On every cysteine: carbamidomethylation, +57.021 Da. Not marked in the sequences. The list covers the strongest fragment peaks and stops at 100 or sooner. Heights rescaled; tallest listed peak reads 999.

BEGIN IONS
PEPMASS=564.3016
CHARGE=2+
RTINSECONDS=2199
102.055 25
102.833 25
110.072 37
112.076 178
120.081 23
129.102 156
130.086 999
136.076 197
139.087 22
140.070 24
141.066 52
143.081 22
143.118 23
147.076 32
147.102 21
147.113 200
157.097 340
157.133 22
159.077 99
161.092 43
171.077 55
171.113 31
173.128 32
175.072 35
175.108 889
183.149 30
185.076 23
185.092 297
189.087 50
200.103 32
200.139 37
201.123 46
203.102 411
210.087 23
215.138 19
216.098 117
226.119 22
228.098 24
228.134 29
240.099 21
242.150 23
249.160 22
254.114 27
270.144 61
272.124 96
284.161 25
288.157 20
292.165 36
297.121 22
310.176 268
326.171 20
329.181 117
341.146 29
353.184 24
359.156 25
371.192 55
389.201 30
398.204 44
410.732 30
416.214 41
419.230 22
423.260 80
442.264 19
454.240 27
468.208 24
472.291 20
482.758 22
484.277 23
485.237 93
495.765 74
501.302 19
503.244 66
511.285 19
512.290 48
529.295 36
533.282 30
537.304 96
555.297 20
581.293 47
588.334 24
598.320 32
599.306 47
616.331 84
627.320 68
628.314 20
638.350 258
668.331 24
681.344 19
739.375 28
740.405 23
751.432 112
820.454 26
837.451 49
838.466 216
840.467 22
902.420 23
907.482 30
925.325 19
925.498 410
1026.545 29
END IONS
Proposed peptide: TTSSLTNIYK
P(correct): 0.99
Could also be: none
Formula: C49H82N12O18 | Calculated mass: 1126.5870 Da | Precursor mass error: +1.5 ppm | Share of listed intensity explained: 70% | Organism: Chlamydomonas reinhardtii | Observed mass: 1126.589 Da
Ion assignments: 129.102 y1-H2O; 130.086 y1-NH3; 136.076 imm(Y); 147.076 SS-CO internal; 147.113 y1; 161.092 TS-CO internal; 171.077 TS-H2O internal; 173.128 SL-CO internal; 175.072 SS internal; 175.108 a2; 185.092 b2-H2O; 189.087 TS internal; 200.139 NI-CO internal; 201.123 SL internal; 203.102 b2; 215.138 LT internal; 216.098 TN internal; 228.134 NI internal; 270.144 SSL-H2O internal; 272.124 b3-H2O; 288.157 SSL internal; 292.165 y2-H2O; 310.176 y2; 329.181 LTN internal; 359.156 b4-H2O; 389.201 TSSL internal; 410.732 y7-H2O²⁺; 416.214 SLTN internal; 423.260 y3; 442.264 LTNI internal; 537.304 y4; 555.297 prec-H2O²⁺; 638.350 y5; 751.432 y6; 820.454 y7-H2O; 838.466 y7; 907.482 y8-H2O; 925.498 y8; 1026.545 y9

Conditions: Origin (species): Chlamydomonas reinhardtii. Experimental condition: strain: 21gr (CC-1690, mt+); genotype: wild type; material: cilia. The sample was digested using trypsin. Peptides were fragmented with HCD and the spectra were recorded on Q Exactive HF.